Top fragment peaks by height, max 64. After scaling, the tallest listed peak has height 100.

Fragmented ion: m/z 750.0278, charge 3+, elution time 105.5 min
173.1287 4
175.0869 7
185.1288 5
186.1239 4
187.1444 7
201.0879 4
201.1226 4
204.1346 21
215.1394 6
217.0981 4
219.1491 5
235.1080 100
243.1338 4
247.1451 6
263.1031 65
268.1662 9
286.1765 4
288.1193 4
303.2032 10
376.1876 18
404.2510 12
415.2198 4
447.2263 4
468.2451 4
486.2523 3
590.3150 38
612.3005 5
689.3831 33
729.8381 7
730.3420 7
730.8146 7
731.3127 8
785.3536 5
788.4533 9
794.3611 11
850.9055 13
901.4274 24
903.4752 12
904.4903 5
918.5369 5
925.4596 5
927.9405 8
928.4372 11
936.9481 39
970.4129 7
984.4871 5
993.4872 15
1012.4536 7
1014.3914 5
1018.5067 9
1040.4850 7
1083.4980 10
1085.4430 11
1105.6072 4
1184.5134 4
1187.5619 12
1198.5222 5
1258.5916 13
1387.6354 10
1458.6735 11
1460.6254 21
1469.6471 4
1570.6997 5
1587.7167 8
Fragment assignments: 204.1346 y2+; 303.2032 y3+; 404.2510 y4+; 590.3150 y6+; 689.3831 y7+; 788.4533 y8+; 903.4752 y9+; 1018.5067 y10+; 1387.6354 y13+; 1458.6735 y14+; 729.8381 y14++; 1587.7167 y15+; 794.3611 y15++; 850.9055 y16++; 901.4274 y17++; 936.9481 y18++; 993.4872 y19++; 263.1031 b2+; 376.1876 b3+; 447.2263 b4+; 1012.4536 b9+; 1083.4980 b10+; 1460.6254 b13+; 186.1239 y2-H2O+; 286.1765 y3-NH3+; 1570.6997 y15-NH3+; 785.3536 y15-H2O++; 927.9405 y18-H2O++; 928.4372 y18-NH3++; 984.4871 y19-H2O++; 235.1080 a2+; 173.1287 TV-CO internal; 185.1288 IA internal; 187.1444 TL-CO internal; 201.0879 EA internal; 201.1226 TV internal; 215.1394 TL internal; 243.1338 LE internal; 288.1193 GET internal; 415.2198 ATLE internal; 730.3420 y14++ iso1
Likeliest peptide: DFIATLEAEAFDDVVGETVGK + a sodium ion in place of a proton (+21.982 Da) (site open) (fairly high)
Species: Homo sapiens

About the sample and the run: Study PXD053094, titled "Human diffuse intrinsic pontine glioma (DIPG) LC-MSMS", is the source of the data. Derived from Homo sapiens. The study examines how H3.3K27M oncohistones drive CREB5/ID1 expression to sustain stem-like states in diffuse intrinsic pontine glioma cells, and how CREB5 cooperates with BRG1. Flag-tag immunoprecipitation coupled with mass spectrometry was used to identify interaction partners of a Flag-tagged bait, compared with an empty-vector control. The sample: material: anti-Flag immunoprecipitate from whole-cell lysate; extract: Flag affinity pull-down, SDS-PAGE gel bands. The peptides come from proteins digested with trypsin. Precursors were fragmented using HCD; instrument: Q Exactive HF.